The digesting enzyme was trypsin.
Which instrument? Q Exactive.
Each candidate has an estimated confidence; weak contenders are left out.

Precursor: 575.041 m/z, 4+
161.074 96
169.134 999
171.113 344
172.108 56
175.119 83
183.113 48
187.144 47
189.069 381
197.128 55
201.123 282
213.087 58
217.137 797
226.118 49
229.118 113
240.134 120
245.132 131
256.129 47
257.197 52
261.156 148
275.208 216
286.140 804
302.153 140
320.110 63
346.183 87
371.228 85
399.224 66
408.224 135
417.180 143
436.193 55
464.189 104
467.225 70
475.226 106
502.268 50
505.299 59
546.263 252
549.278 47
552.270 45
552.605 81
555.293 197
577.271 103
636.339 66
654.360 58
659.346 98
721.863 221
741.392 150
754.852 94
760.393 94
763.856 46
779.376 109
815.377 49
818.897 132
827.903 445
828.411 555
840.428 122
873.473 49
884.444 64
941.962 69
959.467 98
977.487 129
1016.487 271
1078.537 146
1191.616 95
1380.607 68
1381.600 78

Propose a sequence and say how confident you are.
IMGLDLPDGGHLTHGFMTEKK
Reliability: high, 99%
Runners-up: none

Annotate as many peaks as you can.
286.14 [GLD internal]; 217.14 [a2+]; 828.41 [y15++ M+1]; 827.90 [y15++]; 721.86 [y13++]; 275.21 [y2+]; 1078.54 [y9+]; 417.18 [MGLD internal]; 302.15 [b3+]; 818.90 [y15-H2O++]; 245.13 [b2+]; 977.49 [y8+]; 840.43 [y7+]; 779.38 [y14++]; 464.19 [PDGGH internal]; 577.27 [PDGGHL internal]; 959.47 [y8-H2O+]; 1191.62 [y10+]; 552.61 [y15+++ M+1]; 941.96 [y17++]; 636.34 [y5+]; 399.22 [GLDL internal]; 884.44 [y16++]; 505.30 [y4+]; 257.20 [y2-H2O+]; 552.27 [y15+++]
Likely also present: MGMSSVFFNK, charge 2, m/z 574.27; its peaks: 189.07 [b2+]; 261.16 [y2+]; 320.11 [b3+]; 408.22 [y3+]; 555.29 [y4+]; 654.36 [y5+]; 741.39 [y6+]; 1016.49 [y9+]